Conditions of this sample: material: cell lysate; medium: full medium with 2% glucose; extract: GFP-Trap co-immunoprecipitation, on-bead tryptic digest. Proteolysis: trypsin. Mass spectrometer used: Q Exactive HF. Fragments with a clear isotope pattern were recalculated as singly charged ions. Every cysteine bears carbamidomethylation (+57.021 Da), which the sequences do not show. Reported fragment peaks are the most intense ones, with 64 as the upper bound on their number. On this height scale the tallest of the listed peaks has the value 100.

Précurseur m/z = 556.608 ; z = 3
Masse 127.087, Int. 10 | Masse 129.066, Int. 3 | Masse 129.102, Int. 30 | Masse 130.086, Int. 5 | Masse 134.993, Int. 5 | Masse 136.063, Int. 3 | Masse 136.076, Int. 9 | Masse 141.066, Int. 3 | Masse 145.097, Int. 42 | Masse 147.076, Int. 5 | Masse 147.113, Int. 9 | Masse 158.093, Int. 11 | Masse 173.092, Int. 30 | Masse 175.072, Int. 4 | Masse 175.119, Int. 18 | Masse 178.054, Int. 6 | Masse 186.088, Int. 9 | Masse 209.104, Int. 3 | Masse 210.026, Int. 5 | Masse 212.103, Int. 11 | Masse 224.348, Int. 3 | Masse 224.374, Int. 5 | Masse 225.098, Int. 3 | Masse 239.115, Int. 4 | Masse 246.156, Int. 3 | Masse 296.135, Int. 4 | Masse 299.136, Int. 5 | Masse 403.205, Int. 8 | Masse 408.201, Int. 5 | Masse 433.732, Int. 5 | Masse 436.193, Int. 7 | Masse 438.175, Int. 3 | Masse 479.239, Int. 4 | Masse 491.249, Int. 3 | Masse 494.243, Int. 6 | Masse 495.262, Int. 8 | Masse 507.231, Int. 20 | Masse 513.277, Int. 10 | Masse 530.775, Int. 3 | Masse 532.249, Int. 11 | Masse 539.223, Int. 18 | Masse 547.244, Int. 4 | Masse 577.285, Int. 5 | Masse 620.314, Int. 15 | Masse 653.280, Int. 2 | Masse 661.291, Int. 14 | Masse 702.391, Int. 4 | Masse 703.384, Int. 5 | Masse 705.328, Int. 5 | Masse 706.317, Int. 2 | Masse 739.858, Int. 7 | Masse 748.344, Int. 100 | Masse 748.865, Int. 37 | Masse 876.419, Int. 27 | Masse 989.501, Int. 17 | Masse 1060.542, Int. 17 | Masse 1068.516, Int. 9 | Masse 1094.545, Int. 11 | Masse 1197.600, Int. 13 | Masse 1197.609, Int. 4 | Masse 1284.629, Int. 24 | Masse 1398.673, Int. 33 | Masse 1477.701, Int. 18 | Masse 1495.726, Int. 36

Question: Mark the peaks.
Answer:
a2 145.097
y1-NH3 158.093
b2 173.092
y1 175.119
int HA 209.104
int PN 212.103
int SH 225.098
int SHA 296.135
int PNS 299.136
y3 403.205
int PNSH 436.193
int PNSHA 507.231
y9 2+ 530.775
y4 532.249
int PNSHAL 620.314
y5 661.291
y13-NH3 2+ 739.858
y7 876.419
y8 989.501
y9 1060.542
y10 1197.600
y11 1284.629
y12 1398.673
y13 1495.726

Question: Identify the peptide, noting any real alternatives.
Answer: ATPNSHALKSEENNR - 99%

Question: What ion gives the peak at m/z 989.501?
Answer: Ion: y8. m/z: 989.501. Corresponds to the last 8 residues (LKSEENNR), charge 1+.